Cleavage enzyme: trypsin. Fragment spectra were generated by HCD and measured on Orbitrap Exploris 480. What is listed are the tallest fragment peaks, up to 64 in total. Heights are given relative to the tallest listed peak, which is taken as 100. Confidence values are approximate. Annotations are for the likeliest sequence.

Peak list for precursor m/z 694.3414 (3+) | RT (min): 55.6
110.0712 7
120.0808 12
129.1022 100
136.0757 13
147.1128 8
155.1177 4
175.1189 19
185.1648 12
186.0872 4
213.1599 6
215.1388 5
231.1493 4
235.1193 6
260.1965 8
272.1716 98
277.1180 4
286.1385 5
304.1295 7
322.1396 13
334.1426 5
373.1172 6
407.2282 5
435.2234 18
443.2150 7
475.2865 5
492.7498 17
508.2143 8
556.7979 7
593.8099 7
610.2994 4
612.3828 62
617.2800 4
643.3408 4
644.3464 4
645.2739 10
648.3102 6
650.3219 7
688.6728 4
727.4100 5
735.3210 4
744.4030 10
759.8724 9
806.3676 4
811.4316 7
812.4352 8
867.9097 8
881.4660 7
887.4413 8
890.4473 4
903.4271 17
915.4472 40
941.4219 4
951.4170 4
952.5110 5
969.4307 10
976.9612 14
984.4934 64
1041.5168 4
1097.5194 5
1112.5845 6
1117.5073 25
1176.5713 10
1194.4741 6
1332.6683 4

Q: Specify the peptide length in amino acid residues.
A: Residue count: 18.

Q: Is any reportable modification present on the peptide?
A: Modified: yes (carbamidomethylation on C12).

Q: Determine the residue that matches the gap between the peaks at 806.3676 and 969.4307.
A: Spacing 163.0631 -> tyrosine (Y), residue mass 163.0633.

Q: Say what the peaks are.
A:
120.0808	Imm-F
136.0757	Imm-Y
175.1189	y1
373.1172	int(PC[+57.0215]D)
492.7498	y8^2
556.7979	y9^2
612.3828	y5
688.6728	parent-NH3^3
727.4100	y6
735.3210	b13^2
759.8724	y13^2
806.3676	b8
867.9097	y15^2
887.4413	y7
903.4271	y16^2
951.4170	b9-H2O
969.4307	b9
976.9612	y17^2
984.4934	y8
1097.5194	b10
1112.5845	y9
1176.5713	b11-H2O
1332.6683	y11

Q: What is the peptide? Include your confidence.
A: KFATDGEGYKPC[+57.0215]DPQVIR (confident, 99%)

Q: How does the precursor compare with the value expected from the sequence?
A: Since the calculated m/z is 694.3422, the error works out to -1.2 ppm.

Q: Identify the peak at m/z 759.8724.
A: Peak m/z 759.8724 -> y13^2: the last 13 residues (GEGYKPCDPQVIR), charge 2+.